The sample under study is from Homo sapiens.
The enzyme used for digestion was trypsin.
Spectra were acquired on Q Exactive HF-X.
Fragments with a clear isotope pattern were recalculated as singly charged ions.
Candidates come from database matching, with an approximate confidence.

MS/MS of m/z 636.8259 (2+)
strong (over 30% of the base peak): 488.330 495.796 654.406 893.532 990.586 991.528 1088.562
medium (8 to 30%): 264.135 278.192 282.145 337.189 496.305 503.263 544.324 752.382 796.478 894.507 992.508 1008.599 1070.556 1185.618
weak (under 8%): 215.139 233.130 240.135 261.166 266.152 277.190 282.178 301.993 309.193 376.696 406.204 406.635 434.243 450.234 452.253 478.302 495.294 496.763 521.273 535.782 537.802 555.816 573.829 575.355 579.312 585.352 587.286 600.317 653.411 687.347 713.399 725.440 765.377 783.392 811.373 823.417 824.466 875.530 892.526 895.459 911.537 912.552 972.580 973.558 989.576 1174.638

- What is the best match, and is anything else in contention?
  SPPPAAPS[Phospho]PLPR[Label:13C(6)] (0.99)

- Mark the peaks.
  y_2+ 278.192
y_4+ 488.330
y_6+ 752.382
y_6++ 376.696
y_7+ 823.417
y_10+ 1088.562
y_11+ 1185.618
b_3+ 282.145
b_5+ 450.234
b_6+ 521.273
y_2-NH3+ 261.166
y_6-H3PO4+ 654.406
y_7-H3PO4+ 725.440
y_8-H3PO4+ 796.478
y_9-H3PO4+ 893.532
y_10-H3PO4+ 990.586
y_10-H2O+ 1070.556
y_10-H3PO4++ 495.796
y_10-H2O++ 535.782
y_11-H3PO4++ 544.324
b_3-H2O+ 264.135
b_6-H2O+ 503.263
b_7-H2O+ 600.317
b_8-H3PO4+ 687.347
int PAA 240.135
int PPA 266.152
int PPAA 337.189
int PPPAA 434.243

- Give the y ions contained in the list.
  y2, y4, y6, y7, y10 and y11.

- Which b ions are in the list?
  b3, b5 and b6.

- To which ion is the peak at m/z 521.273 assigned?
  The ion b_6+ accounts for m/z 521.273: the first 6 residues (SPPPAA), charge 1+.